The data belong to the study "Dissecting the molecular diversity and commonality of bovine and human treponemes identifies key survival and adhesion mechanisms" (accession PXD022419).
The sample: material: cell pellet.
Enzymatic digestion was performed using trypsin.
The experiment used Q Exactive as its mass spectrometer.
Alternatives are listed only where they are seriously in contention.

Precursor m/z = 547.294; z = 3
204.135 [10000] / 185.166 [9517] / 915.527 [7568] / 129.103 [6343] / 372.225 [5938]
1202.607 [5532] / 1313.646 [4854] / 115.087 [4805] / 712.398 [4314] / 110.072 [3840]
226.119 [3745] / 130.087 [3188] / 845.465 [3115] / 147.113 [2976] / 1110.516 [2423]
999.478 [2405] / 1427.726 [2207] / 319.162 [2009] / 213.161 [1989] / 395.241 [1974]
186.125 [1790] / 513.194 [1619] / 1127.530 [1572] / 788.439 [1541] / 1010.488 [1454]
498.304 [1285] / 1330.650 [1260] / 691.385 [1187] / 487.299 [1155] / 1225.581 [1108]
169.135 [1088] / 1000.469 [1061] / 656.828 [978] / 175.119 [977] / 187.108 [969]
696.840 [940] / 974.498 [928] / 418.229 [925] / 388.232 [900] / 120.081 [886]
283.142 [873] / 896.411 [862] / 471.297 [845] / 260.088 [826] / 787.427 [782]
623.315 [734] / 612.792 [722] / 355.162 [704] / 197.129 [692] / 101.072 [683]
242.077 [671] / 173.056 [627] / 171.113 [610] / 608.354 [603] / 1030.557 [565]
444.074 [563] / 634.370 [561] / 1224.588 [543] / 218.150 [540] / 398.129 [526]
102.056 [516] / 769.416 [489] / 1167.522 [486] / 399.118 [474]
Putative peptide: IVPQGDDVRIEVDGK, probability 99%
Modified residues: none | Chemical formula: C70H118N20O25 | Theoretical neutral mass: 1638.8577 Da | Intensity explained: 57% | Bonds covered: 9 of 14 | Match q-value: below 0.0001 | Protein: Chaperone protein DnaK (dnaK, A0AA87TFF2) | Protein positions: 90-104 | Precursor neutral mass: 1638.860 Da | Order not shown by the fragments: I1-V2, G5-D6, V8-E11
Peak assignments: immonium Q at 101.07, immonium E at 102.06, y1-H2O at 129.10, y1-NH3 at 130.09, y1 at 147.11, internal VP-CO at 169.14, a2 at 185.17, y2-H2O at 186.13, y2-NH3 at 187.11, internal VP at 197.13, y2 at 204.14, b2 at 213.16, internal PQ at 226.12, internal PQG at 283.14, y3 at 319.16, y4 at 418.23, internal VRIE at 498.30, internal PQGDD at 513.19, y12-H2O²⁺ at 656.83, y8 at 915.53, y9 at 1030.56, y11 at 1202.61, y12-NH3 at 1313.65, y12 at 1330.65, y13 at 1427.73
Probable second peptide in the scan: DGSLLHVPGAK (2+, m/z 547.31): b2 at 173.06, y2 at 218.15, b3 at 260.09, y4 at 372.23, y5 at 471.30, y6 at 608.35, b6 at 623.32